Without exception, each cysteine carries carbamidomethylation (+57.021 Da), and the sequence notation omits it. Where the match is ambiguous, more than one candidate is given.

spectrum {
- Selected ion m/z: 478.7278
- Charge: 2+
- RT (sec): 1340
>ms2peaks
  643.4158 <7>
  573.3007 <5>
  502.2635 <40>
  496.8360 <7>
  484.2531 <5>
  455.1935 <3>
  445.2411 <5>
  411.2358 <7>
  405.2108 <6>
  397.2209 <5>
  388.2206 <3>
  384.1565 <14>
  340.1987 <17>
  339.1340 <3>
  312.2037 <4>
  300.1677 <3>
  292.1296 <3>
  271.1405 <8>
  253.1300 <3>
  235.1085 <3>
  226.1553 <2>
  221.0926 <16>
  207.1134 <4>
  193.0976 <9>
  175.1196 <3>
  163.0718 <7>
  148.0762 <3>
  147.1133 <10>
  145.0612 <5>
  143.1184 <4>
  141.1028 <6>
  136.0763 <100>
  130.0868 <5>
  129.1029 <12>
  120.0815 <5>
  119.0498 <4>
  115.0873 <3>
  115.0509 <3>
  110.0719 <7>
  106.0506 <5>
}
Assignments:
m/z 106.0506: y1 +S
m/z 163.0718: y2 +G
m/z 405.2108: y3 +K(gg)
m/z 502.2635: y4 +P
m/z 573.3007: y5 +A
m/z 221.0926: b2 +YG
m/z 384.1565: b3 +Y
m/z 455.1935: b4 +A
m/z 145.0612: y2-H2O
m/z 484.2531: y4-H2O
m/z 193.0976: a2
m/z 207.1134: internal-YA-CO
m/z 235.1085: internal-YA
m/z 292.1296: internal-GYA
m/z 300.1677: internal-K(gg)G
m/z 312.2037: internal-PK(gg)-CO
m/z 340.1987: internal-PK(gg)
m/z 397.2209: internal-PK(gg)G
m/z 411.2358: internal-APK(gg)
m/z 136.0763: immonium Y
Proposed sequence: YGYAPK(gg)GS
Match confidence: secure, 99%
PTMs: a diglycine remnant of ubiquitin on K6 | Chemical formula: C43H61N11O14 | Calculated monoisotopic mass: 955.4399 Da | Matched intensity: 72% | Cleavages seen: 6 of 7 | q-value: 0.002 | Taxon: Homo sapiens | Residues whose order the peaks leave open: Y1-G2

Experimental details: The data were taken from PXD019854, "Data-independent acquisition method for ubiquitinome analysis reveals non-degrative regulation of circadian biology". Derived from Homo sapiens. The sample: strain: U2OS; material: cells; treatment: MG132 (proteasome inhibitor); dose: 10 µM; time: 4 h; medium: DMEM with 10% fetal bovine serum; extract: diGly (K-ε-GG) antibody enrichment; fraction: pool P2. Proteins were cut into peptides with trypsin. The spectra come from Q Exactive, and fragmentation was by HCD.